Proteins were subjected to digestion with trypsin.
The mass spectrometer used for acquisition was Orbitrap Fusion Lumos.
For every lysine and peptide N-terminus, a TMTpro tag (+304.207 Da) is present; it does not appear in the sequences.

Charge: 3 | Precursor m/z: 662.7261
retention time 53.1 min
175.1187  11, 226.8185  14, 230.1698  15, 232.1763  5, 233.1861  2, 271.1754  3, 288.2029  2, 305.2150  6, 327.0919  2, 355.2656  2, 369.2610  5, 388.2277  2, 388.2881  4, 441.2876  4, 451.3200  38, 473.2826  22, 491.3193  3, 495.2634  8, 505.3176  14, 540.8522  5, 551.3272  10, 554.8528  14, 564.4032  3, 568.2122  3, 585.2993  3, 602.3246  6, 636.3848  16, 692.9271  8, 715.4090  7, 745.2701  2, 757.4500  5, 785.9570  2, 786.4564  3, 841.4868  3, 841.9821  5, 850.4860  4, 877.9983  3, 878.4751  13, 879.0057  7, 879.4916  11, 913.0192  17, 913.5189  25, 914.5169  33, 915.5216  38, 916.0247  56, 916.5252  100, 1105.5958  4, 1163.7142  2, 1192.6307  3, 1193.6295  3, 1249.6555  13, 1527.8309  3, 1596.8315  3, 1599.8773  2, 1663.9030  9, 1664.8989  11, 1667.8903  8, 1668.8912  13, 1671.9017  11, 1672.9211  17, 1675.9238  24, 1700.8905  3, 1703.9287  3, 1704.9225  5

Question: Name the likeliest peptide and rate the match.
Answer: KGSQVYIEGQLR
Confidence: 0.99
Close rivals: n/a

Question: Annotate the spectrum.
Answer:
  473.2826 y4
  636.3848 b6++
  505.3176 b4++
  554.8528 b5++
  878.4751 y7
  1249.6555 y11
  175.1187 y1
  692.9271 b7++
  715.4090 y6
  305.2150 cleaved tag
  602.3246 y5
  369.2610 b1++
  757.4500 b8++
  1105.5958 y9
  441.2876 b3++
  1193.6295 y10 iso1
  786.4564 b9++ iso1
  271.1754 y2-NH3
  1192.6307 y10
  585.2993 y5-NH3
  785.9570 b9++
  288.2029 y2

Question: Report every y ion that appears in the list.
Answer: y1, y2, y4, y5, y6, y7, y9, y10 and y11.

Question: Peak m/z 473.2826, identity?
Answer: For m/z 473.2826, the assignment is y4: the last 4 residues (GQLR), charge 1+.

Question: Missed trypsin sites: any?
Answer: 1 altogether: after K1.